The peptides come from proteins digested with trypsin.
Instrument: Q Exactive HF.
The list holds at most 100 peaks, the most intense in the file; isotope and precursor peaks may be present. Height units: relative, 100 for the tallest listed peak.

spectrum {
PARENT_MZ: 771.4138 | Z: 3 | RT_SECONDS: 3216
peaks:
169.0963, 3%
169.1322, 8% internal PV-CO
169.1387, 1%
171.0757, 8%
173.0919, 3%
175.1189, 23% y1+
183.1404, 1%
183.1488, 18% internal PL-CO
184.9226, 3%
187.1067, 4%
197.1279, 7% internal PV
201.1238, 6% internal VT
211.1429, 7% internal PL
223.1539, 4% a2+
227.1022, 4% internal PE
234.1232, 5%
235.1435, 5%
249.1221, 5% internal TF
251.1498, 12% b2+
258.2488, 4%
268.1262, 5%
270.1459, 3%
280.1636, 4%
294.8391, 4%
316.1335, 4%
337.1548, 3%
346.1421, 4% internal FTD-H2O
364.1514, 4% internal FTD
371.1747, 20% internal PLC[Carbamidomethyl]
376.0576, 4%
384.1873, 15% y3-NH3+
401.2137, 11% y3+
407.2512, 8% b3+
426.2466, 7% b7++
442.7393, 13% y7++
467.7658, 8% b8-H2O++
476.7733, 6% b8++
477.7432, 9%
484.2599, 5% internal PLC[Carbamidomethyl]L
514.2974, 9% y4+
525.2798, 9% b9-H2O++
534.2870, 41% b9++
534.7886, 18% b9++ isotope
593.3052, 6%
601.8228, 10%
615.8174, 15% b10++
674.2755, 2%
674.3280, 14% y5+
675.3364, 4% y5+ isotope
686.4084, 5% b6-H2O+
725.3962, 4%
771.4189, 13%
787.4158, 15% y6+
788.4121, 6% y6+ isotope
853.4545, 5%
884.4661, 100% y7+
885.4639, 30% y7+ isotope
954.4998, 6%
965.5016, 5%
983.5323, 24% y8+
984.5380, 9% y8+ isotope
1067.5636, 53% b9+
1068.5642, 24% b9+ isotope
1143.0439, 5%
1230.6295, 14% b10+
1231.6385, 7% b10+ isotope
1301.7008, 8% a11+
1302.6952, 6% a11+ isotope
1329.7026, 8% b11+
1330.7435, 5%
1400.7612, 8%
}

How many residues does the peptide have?
The peptide is 19 residues long.

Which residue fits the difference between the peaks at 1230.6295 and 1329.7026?
The step is 99.0731; valine (V) has residue mass 99.0684 and matches it.

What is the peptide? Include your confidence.
LHRPVTFTDYVVPLC[Carbamidomethyl]LPER, 99%